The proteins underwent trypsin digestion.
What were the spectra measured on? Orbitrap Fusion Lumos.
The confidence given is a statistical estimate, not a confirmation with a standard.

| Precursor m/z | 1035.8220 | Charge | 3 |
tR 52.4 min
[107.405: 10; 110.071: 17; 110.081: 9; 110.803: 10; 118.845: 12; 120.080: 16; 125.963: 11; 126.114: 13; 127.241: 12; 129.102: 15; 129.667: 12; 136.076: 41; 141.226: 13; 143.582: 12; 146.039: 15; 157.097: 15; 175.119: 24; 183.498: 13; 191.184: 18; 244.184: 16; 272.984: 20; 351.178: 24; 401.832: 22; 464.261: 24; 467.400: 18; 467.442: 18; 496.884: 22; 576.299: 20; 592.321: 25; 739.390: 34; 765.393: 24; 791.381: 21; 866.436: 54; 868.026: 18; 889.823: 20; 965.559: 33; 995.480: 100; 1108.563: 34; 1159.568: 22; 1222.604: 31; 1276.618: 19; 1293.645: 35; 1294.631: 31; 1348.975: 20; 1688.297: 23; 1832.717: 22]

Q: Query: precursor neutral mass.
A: Take the m/z, subtract 1.00728, multiply what remains by 3, and you get 3104.444 Da.

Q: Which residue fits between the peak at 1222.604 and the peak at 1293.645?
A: Taking the difference yields 71.041, in agreement with alanine (A), residue mass 71.037.

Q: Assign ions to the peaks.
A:
- immonium H, 110.071
- immonium F, 120.080
- immonium Y, 136.076
- y1, 175.119
- b3, 351.178
- b4, 464.261
- b5, 592.321
- b6, 739.390
- y6, 765.393
- y7, 866.436
- b8, 965.559
- y8, 995.480
- y9, 1108.563
- y10, 1222.604
- y11-NH3, 1276.618
- y11, 1293.645

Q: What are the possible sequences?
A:
- VNHLQFLLFDDC(cam)YM(ox)ANIETAYELNR: 99%

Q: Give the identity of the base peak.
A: The ion y8 accounts for m/z 995.480: the last 8 residues (ETAYELNR), charge 1+.